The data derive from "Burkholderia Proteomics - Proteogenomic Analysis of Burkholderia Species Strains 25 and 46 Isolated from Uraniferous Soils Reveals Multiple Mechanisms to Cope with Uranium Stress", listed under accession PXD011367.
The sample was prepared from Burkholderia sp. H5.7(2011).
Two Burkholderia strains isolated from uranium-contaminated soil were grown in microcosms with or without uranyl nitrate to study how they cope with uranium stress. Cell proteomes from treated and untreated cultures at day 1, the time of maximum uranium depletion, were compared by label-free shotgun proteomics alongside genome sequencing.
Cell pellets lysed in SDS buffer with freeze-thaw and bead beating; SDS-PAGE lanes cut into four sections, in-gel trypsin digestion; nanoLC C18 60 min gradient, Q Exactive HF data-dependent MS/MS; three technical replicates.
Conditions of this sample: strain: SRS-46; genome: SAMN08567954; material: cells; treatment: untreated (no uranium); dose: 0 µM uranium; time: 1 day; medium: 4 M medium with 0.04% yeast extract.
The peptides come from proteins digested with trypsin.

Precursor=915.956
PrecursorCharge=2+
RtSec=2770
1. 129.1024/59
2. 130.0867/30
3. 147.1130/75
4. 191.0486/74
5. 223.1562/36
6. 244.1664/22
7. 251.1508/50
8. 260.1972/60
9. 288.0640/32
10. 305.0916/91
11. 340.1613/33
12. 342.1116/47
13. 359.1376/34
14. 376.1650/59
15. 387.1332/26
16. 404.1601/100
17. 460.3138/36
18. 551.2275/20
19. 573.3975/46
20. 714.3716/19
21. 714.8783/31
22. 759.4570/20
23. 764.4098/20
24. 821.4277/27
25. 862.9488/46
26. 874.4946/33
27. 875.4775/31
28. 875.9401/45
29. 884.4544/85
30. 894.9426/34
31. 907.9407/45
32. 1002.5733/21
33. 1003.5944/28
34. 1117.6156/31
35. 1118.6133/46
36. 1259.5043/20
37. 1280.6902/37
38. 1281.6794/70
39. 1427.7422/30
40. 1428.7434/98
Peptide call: [Carbamyl]-M[Oxidation]NVFYDKDADLSLIK, 0.90
Mods: carbamylation on the N-terminus and oxidation on M1
Matched intensity: 52%
Bonds covered: 11 of 14
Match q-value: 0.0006
Fragment matches:
147.1130: y1
260.1972: y2
460.3138: y4
573.3975: y5
759.4570: y7
874.4946: y8
1117.6156: y10
1427.7422: y12
714.3716: y12^2
191.0486: b1
305.0916: b2
404.1601: b3
551.2275: b4
129.1024: y1-H2O
130.0867: y1-NH3
288.0640: b2-NH3
340.1613: b3-CH4SO
387.1332: b3-NH3
376.1650: a3
714.8783: y12^2 iso1